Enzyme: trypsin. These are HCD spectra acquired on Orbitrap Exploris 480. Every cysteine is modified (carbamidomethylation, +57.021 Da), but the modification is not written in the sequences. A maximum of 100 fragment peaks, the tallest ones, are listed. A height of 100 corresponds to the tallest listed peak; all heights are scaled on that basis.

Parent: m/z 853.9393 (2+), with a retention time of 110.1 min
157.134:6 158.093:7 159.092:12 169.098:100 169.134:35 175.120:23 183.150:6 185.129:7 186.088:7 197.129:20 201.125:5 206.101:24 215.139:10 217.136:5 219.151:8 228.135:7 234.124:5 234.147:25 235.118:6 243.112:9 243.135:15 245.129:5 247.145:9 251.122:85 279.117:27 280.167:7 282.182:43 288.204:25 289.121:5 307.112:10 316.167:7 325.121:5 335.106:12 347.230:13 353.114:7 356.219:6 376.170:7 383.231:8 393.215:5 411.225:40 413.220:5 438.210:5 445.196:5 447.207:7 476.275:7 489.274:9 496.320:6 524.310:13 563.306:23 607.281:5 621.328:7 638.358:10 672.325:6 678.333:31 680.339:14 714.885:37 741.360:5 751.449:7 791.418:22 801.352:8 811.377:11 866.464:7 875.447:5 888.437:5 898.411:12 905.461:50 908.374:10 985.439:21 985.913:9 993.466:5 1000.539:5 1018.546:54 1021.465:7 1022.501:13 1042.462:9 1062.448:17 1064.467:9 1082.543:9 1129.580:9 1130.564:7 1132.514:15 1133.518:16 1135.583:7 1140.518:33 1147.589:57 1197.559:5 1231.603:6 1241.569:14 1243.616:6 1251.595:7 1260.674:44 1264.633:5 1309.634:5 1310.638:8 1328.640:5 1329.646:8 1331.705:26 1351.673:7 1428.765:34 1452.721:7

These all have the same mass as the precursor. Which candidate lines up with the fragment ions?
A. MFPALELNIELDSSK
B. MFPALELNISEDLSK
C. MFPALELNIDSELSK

C, sequence MFPALELNIDSELSK. b and y ions matched: 13 for A, 14 for B and 17 for C.

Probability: 99%
Marked peaks:
234.15	y2
347.23	y3
476.28	y4
563.31	y5
678.33	y6
791.42	y7
905.46	y8
1018.55	y9
1147.59	y10
1260.67	y11
1331.71	y12
1428.77	y13
714.89	y13^2
279.12	b2
376.17	b3
447.21	b4
1231.60	b11
888.44	y8-17
1000.54	y9-18
1129.58	y10-18
1130.56	y10-17
251.12	a2
282.18	PAL internal
316.17	FPA internal
356.22	LEL internal
411.23	PALE internal
445.20	IDSE internal
524.31	PALEL internal
638.36	PALELN internal